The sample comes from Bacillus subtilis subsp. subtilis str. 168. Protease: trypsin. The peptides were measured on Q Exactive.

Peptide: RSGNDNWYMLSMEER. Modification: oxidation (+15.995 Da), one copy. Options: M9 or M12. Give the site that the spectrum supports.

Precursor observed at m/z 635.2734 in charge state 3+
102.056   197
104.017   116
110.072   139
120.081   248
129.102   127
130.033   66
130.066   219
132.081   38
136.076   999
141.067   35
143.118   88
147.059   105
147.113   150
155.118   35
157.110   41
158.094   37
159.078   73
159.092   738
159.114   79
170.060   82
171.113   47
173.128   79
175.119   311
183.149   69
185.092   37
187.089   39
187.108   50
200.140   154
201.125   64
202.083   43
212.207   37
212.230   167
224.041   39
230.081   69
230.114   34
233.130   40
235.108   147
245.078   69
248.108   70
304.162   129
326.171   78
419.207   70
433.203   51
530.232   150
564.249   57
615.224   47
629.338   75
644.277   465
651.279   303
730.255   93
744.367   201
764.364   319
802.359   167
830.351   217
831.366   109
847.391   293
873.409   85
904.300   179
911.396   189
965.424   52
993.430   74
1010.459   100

y4+ at 564.249, y5+ at 651.279 and y6+ at 764.364 will fit M9 but will not fit M12. The modification sits at M9, so the peptide is RSGNDNWYM[Oxidation]LSMEER.

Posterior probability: 0.99
Assignments: y1+ 175.12 | y2+ 304.16 | y3+ 433.20 | y4+ 564.25 | y5+ 651.28 | y6+ 764.36 | y7+ 911.40 | b5+ 530.23 | b6+ 644.28 | b7+ 830.35 | b8+ 993.43 | y1-H2O+ 157.11 | y1-NH3+ 158.09 | y8-CH4SO+ 1010.46 | a7+ 802.36 | a8+ 965.42 | LS-CO internal 173.13 | LS internal 201.13 | E immonium 102.06 | Y immonium 136.08 | W immonium 159.09